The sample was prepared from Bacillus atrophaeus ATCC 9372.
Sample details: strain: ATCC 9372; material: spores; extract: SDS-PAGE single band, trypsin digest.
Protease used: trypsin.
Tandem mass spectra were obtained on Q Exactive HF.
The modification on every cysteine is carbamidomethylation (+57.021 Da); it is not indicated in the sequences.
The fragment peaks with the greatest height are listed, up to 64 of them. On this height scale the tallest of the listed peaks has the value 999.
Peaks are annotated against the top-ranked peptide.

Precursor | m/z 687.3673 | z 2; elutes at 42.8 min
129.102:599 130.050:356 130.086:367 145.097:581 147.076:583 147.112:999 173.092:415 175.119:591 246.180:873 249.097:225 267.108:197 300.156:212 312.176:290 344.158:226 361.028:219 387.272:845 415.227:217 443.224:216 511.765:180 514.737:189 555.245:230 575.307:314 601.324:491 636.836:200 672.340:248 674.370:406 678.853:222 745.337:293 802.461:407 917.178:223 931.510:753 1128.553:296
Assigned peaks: {"147.112": "y1 +K", "246.180": "y2 +V", "575.307": "y5 +AEE", "674.370": "y6 +V", "802.461": "y7 +K", "931.510": "y8 +E", "601.324": "y11 2+ +GNV", "636.836": "y12 2+ +A", "173.092": "b2 +TA", "344.158": "b4 +GN", "443.224": "b5 +V", "1128.553": "b11", "129.102": "y1-H2O", "130.086": "y1-NH3", "555.245": "b6-NH3", "145.097": "a2", "415.227": "a5", "678.853": "parent-NH3 2+", "300.156": "internal VAE"}
Peptide candidates:
- TAGNVEKVAEEVK	99%
Modifications: none
Theoretical neutral mass: 1372.7198 Da
Mass error: +0.2 ppm
Share of listed intensity explained: 64%
Backbone bonds with an ion: 9 of 12
Protein match: 3-ketoacyl-(Acyl-carrier-protein) reductase (fabG, A0ABN3ZCV7)
Residues: 53-65
Organism: Bacillus atrophaeus
Precursor neutral mass: 1372.720 Da
Order taken from the database: G3-N4, A9-E11